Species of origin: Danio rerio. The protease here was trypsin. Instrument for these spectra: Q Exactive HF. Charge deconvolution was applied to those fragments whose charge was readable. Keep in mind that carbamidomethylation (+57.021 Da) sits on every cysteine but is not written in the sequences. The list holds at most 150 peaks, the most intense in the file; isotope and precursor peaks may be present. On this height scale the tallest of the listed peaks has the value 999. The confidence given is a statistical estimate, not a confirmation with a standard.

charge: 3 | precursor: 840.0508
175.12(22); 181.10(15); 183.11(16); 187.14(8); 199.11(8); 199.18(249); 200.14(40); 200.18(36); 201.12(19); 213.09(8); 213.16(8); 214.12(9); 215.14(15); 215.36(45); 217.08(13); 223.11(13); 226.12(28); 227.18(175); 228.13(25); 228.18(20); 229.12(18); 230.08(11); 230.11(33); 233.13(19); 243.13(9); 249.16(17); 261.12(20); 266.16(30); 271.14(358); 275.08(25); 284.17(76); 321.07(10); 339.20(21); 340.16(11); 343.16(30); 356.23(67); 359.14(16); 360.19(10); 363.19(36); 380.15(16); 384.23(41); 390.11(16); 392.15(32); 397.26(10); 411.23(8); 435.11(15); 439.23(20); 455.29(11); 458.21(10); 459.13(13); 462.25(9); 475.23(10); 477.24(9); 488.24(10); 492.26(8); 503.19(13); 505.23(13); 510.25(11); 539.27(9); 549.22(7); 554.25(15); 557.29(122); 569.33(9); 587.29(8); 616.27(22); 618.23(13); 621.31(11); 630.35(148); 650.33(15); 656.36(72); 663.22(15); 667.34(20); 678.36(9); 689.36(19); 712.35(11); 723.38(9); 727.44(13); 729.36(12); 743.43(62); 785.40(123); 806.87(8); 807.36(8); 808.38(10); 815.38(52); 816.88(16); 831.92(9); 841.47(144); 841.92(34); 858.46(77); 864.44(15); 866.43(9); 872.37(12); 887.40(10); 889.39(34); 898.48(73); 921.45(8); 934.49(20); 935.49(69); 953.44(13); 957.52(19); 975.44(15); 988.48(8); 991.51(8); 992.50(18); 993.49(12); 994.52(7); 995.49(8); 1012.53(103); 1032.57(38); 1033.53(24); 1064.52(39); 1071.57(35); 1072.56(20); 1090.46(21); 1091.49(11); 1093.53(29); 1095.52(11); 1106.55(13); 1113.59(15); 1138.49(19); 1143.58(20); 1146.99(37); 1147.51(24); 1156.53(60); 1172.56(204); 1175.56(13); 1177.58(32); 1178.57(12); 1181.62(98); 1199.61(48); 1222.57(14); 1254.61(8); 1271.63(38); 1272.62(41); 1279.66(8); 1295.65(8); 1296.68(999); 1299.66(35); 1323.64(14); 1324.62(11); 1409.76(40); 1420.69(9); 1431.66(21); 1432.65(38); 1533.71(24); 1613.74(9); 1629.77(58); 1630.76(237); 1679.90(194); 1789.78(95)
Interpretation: LIIDNCCPTCVCNLEVCIHK
Match confidence: 99%
Next best: none close
Modifications: only the fixed ones | Share of listed intensity explained: 29% | Backbone bonds with an ion: 15 of 19 | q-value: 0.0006 | Source protein: Mucin 5.1, oligomeric mucus/gel-forming (muc5.1, X1WBL9) | Observed mass: 2517.131 Da
Matched peaks: 199.18 [a2], 200.18 [a2+i], 227.18 [b2], 228.18 [b2+i], 266.16 [y2-H2O], 284.17 [y2], 343.16 [int IDN], 359.14 [int CPT], 390.11 [int DNC], 397.26 [y3], 435.11 [int NCC], 455.29 [b4], 458.21 [int PTCV], 503.19 [int IDNC], 510.25 [int VCIH], 557.29 [y4], 569.33 [b5], 656.36 [y5], 712.35 [b6-NH3], 729.36 [b6], 785.40 [y6], 806.87 [y13-NH3^2], 815.38 [y13^2], 872.37 [b7-NH3], 889.39 [b7], 898.48 [y7], 994.52 [y8-H2O], 995.49 [y8-NH3], 1012.53 [y8], 1172.56 [y9], 1254.61 [y10-NH3], 1271.63 [y10], 1431.66 [y11], 1629.77 [y13], 1789.78 [y14]